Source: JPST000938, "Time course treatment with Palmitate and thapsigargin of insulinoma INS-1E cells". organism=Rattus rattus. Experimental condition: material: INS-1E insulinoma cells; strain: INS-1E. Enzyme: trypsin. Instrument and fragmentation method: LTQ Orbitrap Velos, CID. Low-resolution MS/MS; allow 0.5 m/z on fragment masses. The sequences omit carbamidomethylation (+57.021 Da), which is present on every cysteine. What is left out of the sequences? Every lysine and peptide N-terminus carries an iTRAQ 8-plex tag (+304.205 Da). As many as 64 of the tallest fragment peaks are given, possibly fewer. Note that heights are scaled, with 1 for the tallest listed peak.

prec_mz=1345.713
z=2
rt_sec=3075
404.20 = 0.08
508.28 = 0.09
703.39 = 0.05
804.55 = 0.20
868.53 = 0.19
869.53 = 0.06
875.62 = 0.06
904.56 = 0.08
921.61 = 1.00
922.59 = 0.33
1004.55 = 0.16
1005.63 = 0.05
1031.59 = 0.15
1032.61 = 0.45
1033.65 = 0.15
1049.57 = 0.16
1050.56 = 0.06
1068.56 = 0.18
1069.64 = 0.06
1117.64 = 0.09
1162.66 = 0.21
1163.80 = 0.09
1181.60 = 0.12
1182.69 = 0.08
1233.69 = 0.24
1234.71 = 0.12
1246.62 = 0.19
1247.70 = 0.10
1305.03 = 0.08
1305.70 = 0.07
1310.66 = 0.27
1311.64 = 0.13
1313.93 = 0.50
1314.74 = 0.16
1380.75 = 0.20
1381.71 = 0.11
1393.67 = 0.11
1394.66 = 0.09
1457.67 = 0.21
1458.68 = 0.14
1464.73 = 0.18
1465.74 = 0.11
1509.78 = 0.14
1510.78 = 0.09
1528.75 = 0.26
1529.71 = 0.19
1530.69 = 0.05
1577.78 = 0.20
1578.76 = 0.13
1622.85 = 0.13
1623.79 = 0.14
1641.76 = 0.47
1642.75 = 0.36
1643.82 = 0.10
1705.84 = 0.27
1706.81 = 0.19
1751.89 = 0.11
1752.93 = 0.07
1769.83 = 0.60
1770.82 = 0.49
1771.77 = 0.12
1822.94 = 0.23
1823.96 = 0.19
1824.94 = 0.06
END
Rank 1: VTTM[Oxidation]DAELEFAIQPNTTGK - 99%
Mods: oxidation on M4
Matched intensity: 71%
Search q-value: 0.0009
Neutral mass: 2689.411 Da
Peaks accounted for: {"404.20": "b(1)", "508.28": "y(2)", "868.53": "b(5)", "869.53": "b(5) M+1", "904.56": "y(6)-NH3", "921.61": "y(6)", "922.59": "y(6) M+1", "1031.59": "y(7)-H2O", "1032.61": "y(7)-NH3", "1033.65": "y(7)-NH3 M+1", "1049.57": "y(7)", "1068.56": "b(7)", "1069.64": "b(7) M+1", "1162.66": "y(8)", "1163.80": "y(8) M+1", "1181.60": "b(8)", "1182.69": "b(8) M+1", "1233.69": "y(9)", "1234.71": "y(9) M+1", "1310.66": "b(9)", "1311.64": "b(9) M+1", "1380.75": "y(10)", "1381.71": "y(10) M+1", "1457.67": "b(10)", "1458.68": "b(10) M+1", "1509.78": "y(11)", "1510.78": "y(11) M+1", "1528.75": "b(11)", "1529.71": "b(11) M+1", "1622.85": "y(12)", "1623.79": "b(12)-H2O", "1641.76": "b(12)", "1642.75": "b(12) M+1", "1751.89": "y(13) or b(13)-H2O", "1769.83": "b(13)", "1770.82": "b(13) M+1", "1822.94": "y(14)", "1823.96": "y(14) M+1"}